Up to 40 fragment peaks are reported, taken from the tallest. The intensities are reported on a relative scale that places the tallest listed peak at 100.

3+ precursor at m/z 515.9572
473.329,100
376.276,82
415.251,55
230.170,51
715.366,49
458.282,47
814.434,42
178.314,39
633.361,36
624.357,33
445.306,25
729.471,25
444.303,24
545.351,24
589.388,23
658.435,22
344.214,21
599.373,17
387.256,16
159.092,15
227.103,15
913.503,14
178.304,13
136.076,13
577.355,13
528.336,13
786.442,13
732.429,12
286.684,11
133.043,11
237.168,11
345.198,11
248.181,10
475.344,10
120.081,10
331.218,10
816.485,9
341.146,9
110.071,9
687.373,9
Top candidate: [TMT6plex]-DIPC[Carbamidomethyl]VVC[Carbamidomethyl]PK[TMT6plex]
Probability correct: 99%
PTMs: a TMT 6/10/11-plex tag on the N-terminus, carbamidomethylation on C4, carbamidomethylation on C7 and a TMT 6/10/11-plex tag on K9; Chemical formula: C62[13C]8H118N14[15N]2O18S2; Theoretical neutral mass: 1544.8461 Da; Error: +2.4 ppm; Matched intensity: 50%; Observed mass: 1544.850 Da; Residues the ladder does not order: P3-C4
Marked peaks: 133.043 = Imm-C(cam); 230.170 = tag ion; 237.168 = y2++; 345.198 = b1; 376.276 = y1; 458.282 = b2; 473.329 = y2; 633.361 = y3; 687.373 = a4; 715.366 = b4; 732.429 = y4; 786.442 = a5; 814.434 = b5; 913.503 = b6

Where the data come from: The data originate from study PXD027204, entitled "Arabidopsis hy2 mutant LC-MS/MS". organism=Arabidopsis thaliana. Recorded for this sample: strain: Col-4; material: seedlings; genotype: wild type; medium: half-strength Murashige and Skoog, 1% sucrose, agar; fraction: 5. Digestion protease: trypsin. Spectra from Orbitrap Fusion Lumos, fragmentation method HCD.